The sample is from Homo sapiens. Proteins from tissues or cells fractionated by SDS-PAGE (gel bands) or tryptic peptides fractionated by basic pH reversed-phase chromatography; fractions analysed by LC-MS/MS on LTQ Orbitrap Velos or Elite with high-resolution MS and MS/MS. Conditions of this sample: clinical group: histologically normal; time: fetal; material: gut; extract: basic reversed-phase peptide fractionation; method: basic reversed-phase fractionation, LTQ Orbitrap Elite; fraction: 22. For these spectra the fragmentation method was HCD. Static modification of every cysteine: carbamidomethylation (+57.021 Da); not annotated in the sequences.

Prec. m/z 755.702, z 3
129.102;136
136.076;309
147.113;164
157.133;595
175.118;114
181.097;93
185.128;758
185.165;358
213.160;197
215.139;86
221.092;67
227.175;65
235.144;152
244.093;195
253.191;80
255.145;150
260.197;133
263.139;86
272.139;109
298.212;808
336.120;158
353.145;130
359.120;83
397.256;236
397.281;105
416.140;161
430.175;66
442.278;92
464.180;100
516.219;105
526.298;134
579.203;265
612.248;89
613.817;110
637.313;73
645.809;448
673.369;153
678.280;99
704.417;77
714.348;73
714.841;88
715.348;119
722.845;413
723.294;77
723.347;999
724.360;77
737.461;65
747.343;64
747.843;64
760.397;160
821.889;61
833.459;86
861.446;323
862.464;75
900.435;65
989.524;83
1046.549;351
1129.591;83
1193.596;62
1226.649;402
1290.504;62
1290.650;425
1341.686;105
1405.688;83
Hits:
#1 ALIVYGDQDPM(+15.99)GQTSFEHLK - confident, 99%
Monoisotopic mass: 2264.0783 Da
Explained intensity: 43%
Protein: Putative protein-lysine deacylase ABHD14B (ABHD14B, Q96IU4)
Residues: 154-173
Taxon: Homo sapiens
Order not shown by the fragments: A1-L2, Y5-D9, P10-Q13
Annotation: y1-H2O = 129.102, imm(Y) = 136.076, y1 = 147.113, a2 = 157.133, b2 = 185.128, y2 = 260.197, b3 = 298.212, internal-YGD = 336.120, internal-DQD = 359.120, y3 = 397.256, b4 = 397.281, internal-GDQD = 416.140, internal-PM(+15.99)GQ = 430.175, internal-YGDQ = 464.180, y4 = 526.298, y11 2+ = 645.809, y5 = 673.369, y6 = 760.397, y7 = 861.446